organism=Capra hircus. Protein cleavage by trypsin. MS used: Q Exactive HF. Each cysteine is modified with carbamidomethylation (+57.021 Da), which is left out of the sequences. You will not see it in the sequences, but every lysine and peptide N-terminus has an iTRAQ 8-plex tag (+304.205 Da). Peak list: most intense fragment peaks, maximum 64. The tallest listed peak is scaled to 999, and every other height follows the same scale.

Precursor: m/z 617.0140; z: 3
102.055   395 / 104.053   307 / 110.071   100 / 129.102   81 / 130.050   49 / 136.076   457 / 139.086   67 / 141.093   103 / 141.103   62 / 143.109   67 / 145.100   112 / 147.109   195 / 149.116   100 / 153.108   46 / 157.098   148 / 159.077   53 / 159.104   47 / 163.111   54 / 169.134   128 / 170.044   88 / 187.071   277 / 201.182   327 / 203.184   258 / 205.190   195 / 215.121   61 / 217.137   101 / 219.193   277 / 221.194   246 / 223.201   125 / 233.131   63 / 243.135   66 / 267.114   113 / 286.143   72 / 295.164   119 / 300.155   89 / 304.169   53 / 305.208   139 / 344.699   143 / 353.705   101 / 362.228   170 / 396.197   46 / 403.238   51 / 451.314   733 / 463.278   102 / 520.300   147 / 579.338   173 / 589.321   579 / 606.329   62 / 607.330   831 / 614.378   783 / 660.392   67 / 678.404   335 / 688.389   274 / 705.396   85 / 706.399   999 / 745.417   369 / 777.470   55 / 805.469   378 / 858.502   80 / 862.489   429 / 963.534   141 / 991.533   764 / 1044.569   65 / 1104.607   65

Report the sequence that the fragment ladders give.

The precursor has m/z 617.0140 and charge 3+, which gives a neutral mass of 1848.020 Da.

Start at 19.018 (water plus a proton) and follow the y series from the C-terminus:
y1 451.314: +432.296 = K(+304.21)
y2 614.378: +163.064 = Y
y3 745.417: +131.039 = M
y4 858.502: +113.085 = L/I
y? 1044.569: +186.067 = perhaps W, or A + D, or E + G (order unknown)
Last y ion to whole peptide (MH+): 804.46 = a gap, left open

b ladder (N-terminus first), start = proton (1.007):
b1 362.228: +361.221 = G with the terminal +304.21
b2 463.278: +101.050 = T
b3 520.300: +57.022 = G
b4 607.330: +87.030 = S
b5 706.399: +99.069 = V
b6 805.469: +99.070 = V
b7 862.489: +57.020 = G
b8 991.533: +129.044 = E
b9 1104.607: +113.074 = L/I
What remains between the final b ion and the whole peptide (MH+, less water)? 726.41 = a gap, left open

Match = GTGSVVGELMYK, mass (calc.) = 1848.028 Da. Telling L from I takes more than these masses.

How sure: firm, 99%
Fragment matches:
102.055: immonium E
104.053: immonium M
129.102: internal VG-28
136.076: immonium Y
157.098: internal VG
159.077: internal TG
187.071: internal GE
243.135: internal EL
300.155: internal GEL
362.228: b1
451.314: y1
463.278: b2
520.300: b3
579.338: a4
589.321: b4-18
607.330: b4
614.378: y2
678.404: a5
688.389: b5-18
706.399: b5
745.417: y3
777.470: a6
805.469: b6
858.502: y4
862.489: b7
963.534: a8
991.533: b8
1044.569: y6
1104.607: b9